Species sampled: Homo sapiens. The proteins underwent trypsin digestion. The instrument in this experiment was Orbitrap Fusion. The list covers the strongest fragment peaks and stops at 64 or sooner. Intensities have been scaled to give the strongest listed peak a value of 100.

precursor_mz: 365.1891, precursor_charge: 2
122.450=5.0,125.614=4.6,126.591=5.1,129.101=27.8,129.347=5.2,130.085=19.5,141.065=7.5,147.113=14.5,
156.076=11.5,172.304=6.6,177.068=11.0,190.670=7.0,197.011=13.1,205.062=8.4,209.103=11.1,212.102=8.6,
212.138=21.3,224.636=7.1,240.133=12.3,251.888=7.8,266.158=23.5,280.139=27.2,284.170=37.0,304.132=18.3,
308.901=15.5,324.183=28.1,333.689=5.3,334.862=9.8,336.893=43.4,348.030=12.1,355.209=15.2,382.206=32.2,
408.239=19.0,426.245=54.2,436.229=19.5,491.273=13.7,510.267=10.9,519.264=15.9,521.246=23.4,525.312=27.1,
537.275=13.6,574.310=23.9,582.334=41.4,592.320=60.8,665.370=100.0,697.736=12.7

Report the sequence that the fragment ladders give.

The 2+ precursor ion, m/z 365.1891, has neutral mass 728.364 Da.

y-ion ladder, read starting at the C-terminus, from H2O plus a proton (19.018):
y1 147.113: +128.095 = K
y2 284.170: +137.057 = H
y3 355.209: +71.039 = A
y4 426.245: +71.036 = A
y5 525.312: +99.067 = V
y6 582.334: +57.022 = G
Gap between the last y ion and the whole peptide (MH+): 147.04 = M(+15.99)

b ladder, read from the N-terminal end, beginning with a proton (1.007):
b2 205.062: +204.055 = a gap that may be C + T, or G + M(+15.99) (this step gives no order)
b3 304.132: +99.070 = V

Spectrum assigned to M[+15.9949]GVAAHK (calc. 728.364 Da).

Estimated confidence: 0.99
Ions assigned: {"147.11": "y1", "284.17": "y2", "355.21": "y3", "426.25": "y4", "525.31": "y5", "582.33": "y6", "205.06": "b2", "304.13": "b3", "129.10": "y1-H2O", "130.09": "y1-NH3", "266.16": "y2-H2O", "141.07": "b2-CH4SO", "240.13": "b3-CH4SO", "382.21": "b5-CH4SO", "519.26": "b6-CH4SO", "177.07": "a2", "280.14": "int. AAH"}